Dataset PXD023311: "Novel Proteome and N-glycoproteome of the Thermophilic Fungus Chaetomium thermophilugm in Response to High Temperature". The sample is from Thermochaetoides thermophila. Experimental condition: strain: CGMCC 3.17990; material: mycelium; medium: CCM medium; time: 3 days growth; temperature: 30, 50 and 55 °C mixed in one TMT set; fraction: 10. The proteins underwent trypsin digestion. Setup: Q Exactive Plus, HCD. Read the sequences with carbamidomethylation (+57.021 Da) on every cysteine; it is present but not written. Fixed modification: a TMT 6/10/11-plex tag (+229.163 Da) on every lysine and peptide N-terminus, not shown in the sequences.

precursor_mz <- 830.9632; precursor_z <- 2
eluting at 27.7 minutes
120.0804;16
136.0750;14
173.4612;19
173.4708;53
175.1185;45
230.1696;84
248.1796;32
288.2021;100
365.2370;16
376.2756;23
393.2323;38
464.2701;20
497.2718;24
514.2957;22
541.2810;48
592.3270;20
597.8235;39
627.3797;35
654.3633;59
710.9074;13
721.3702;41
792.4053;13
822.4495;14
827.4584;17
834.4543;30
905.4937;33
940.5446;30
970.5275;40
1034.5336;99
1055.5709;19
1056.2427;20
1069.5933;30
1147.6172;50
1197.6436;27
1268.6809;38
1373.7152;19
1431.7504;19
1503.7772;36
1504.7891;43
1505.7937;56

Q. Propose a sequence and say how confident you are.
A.
#1 YAQELAEIPEIR, 90%

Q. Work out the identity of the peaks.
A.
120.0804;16 [?]
136.0750;14 [immonium Y]
173.4612;19 [?]
173.4708;53 [?]
175.1185;45 [y1]
230.1696;84 [whole tag]
248.1796;32 [?]
288.2021;100 [y2]
365.2370;16 [a1]
376.2756;23 [?]
393.2323;38 [b1]
464.2701;20 [b2]
497.2718;24 [y4-NH3]
514.2957;22 [y4]
541.2810;48 [?]
592.3270;20 [b3]
597.8235;39 [?]
627.3797;35 [y5]
654.3633;59 [?]
710.9074;13 [?]
721.3702;41 [b4]
792.4053;13 [?]
822.4495;14 [p-NH3 2+]
827.4584;17 [y7]
834.4543;30 [b5]
905.4937;33 [b6]
940.5446;30 [y8]
970.5275;40 [?]
1034.5336;99 [b7]
1055.5709;19 [?]
1056.2427;20 [?]
1069.5933;30 [y9]
1147.6172;50 [b8]
1197.6436;27 [y10]
1268.6809;38 [y11]
1373.7152;19 [b10]
1431.7504;19 [?]
1503.7772;36 [?]
1504.7891;43 [?]
1505.7937;56 [?]